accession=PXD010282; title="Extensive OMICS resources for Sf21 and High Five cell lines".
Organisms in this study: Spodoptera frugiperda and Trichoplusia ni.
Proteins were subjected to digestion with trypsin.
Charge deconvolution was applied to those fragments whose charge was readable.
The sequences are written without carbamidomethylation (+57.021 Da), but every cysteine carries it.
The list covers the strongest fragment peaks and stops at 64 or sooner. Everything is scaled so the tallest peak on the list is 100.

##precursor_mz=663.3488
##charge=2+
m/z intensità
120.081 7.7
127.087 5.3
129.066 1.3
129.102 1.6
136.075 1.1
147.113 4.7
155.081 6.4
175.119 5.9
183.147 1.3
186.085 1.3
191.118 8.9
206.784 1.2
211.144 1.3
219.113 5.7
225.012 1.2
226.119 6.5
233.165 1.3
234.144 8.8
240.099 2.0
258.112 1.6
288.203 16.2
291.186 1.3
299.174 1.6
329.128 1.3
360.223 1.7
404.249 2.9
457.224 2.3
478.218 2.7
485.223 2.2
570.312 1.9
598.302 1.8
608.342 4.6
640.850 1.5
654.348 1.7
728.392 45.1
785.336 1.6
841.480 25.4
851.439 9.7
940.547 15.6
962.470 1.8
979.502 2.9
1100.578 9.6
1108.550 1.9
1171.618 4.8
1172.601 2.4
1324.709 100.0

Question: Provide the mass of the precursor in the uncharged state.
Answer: Evaluating 2 × (m/z − 1.00728) gives 1324.683 Da.

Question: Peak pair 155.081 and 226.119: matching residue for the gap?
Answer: A residue mass of 71.037, that of alanine (A), matches the observed gap of 71.038.

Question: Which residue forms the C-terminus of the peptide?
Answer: Arginine, symbol R.

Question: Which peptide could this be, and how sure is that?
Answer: GPACVLPIN(deam)DIR, 90%

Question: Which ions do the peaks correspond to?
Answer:
  175.119 y1 +R
  288.203 y2 +I
  728.392 y6
  841.480 y7 +L
  940.547 y8 +V
  1100.578 y9 +C
  1171.618 y10 +A
  155.081 b2 +GP
  226.119 b3 +A
  485.223 b5 +CV
  598.302 b6 +L
  127.087 a2
  457.224 a5
  570.312 a6
  654.348 parent-H2O++
  211.144 int(LP)
  329.128 int(PAC)